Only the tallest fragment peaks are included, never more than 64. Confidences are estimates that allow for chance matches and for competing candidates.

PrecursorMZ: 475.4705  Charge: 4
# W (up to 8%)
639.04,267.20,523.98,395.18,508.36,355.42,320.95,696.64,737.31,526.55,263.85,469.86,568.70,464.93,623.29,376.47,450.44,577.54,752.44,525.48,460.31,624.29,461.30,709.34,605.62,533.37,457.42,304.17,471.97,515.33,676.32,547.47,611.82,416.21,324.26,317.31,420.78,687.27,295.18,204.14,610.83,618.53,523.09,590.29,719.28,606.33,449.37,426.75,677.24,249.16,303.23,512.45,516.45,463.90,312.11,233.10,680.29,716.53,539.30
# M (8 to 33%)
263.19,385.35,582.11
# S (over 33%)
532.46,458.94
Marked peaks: y4++ (263.19); y6++ +ED (385.35); y7++ +F (458.94); y8++ +F (532.46); y9++ +V (582.11); b3 +YC[Carbamidomethyl]A (395.18); b6 +LDG (680.29); b7 +G (737.31)
Best match: YC[Carbamidomethyl]ALDGGVFFEDGHRR 0.99
Mods: carbamidomethylation on C2
Formula: C83H119N25O25S
Matched intensity: 51%
Backbone bonds with an ion: 7 of 15
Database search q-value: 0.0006
Taxon: Caenorhabditis elegans
Residues whose order the peaks leave open: Y1-A3, L4-G6, E11-D12, G13-R16

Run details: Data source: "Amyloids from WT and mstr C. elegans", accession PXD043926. The sample originates from Caenorhabditis elegans. The sample: strain: N2; genotype: wild type; material: whole worms; time: young adult; extract: amyloid enrichment (water-recovered, NaCl-precipitated insoluble fraction). The proteins underwent trypsin digestion. Fragment spectra were generated by HCD and measured on Orbitrap Fusion Lumos. Low-resolution MS/MS; allow 0.5 m/z on fragment masses.